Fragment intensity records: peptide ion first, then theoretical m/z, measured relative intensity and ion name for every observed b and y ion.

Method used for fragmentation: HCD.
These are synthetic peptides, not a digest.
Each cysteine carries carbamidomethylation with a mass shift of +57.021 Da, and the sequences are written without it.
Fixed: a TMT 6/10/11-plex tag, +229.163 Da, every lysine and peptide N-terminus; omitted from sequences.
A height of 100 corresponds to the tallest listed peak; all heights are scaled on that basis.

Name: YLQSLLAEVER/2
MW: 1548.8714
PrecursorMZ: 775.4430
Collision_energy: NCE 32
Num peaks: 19
175.119 100 y1
393.234 92 b1
403.230 58 y3
506.318 50 b2
532.273 8 y4
603.310 23 y5
634.376 52 b3
716.394 22 y6
721.408 32 b4
829.478 17 y7
834.492 52 b5
916.510 49 y8
947.576 47 b6
1018.613 43 b7
1044.568 59 y9
1147.656 77 b8
1157.652 96 y10
1246.724 20 b9
1375.767 44 b10

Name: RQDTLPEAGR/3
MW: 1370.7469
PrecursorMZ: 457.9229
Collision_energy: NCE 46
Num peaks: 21
175.119 36 y1
193.639 11 b1^2+
232.140 6 y2
257.669 9 b2^2+
265.140 5 y5^2+
303.178 45 y3
315.182 100 b3^2+
365.706 11 b4^2+
386.271 13 b1
422.248 8 b5^2+
432.220 22 y4
470.774 2 b6^2+
514.330 4 b2
529.273 42 y5
535.296 1 b7^2+
629.357 12 b3
642.357 4 y6
730.405 4 b4
743.405 7 y7
843.489 3 b5
858.432 2 y8

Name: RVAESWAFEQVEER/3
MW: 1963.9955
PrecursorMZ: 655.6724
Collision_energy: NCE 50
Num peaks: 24
175.119 100 y1
193.639 23 b1^2+
243.174 2 b2^2+
278.692 8 b3^2+
304.162 49 y2
343.213 21 b4^2+
386.271 24 b1
386.729 18 b5^2+
433.204 10 y3
479.769 13 b6^2+
485.340 5 b2
515.288 12 b7^2+
532.273 9 y4
556.377 4 b3
653.343 2 b9^2+
660.331 10 y5
685.419 23 b4
772.451 20 b5
789.374 9 y6
790.373 3 y13^2+
936.442 4 y7
958.531 8 b6
1007.479 5 y8
1029.568 7 b7

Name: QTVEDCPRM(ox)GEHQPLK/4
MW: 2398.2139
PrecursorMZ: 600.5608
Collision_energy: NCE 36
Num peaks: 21
245.184 1 y2^2+
293.710 18 y3^2+
358.229 4 b1
376.276 39 y1
459.276 5 b2
489.360 21 y2
533.276 1 y11^3+
558.345 4 b3
562.591 8 b12^3+
586.413 100 y3
605.277 11 b13^3+
608.303 2 b8^2+
687.387 6 b4
710.332 2 b10^2+
714.471 2 y4
774.853 25 b11^2+
799.411 2 y11^2+
802.414 21 b5
843.382 22 b12^2+
907.412 4 b13^2+
962.445 2 b6

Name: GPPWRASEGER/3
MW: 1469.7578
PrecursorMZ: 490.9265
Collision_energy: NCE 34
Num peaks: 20
175.119 100 y1
287.192 55 b1
289.132 3 y5^2+
304.162 1 y2
324.651 2 y6^2+
361.183 43 y3
384.244 38 b2
402.702 3 y7^2+
412.242 39 b5^2+
447.761 6 b6^2+
490.226 11 y4
495.741 1 y8^2+
544.268 4 y9^2+
555.798 47 b8^2+
577.258 27 y5
584.309 35 b9^2+
592.794 16 y10^2+
648.295 49 y6
648.830 94 b10^2+
667.377 11 b4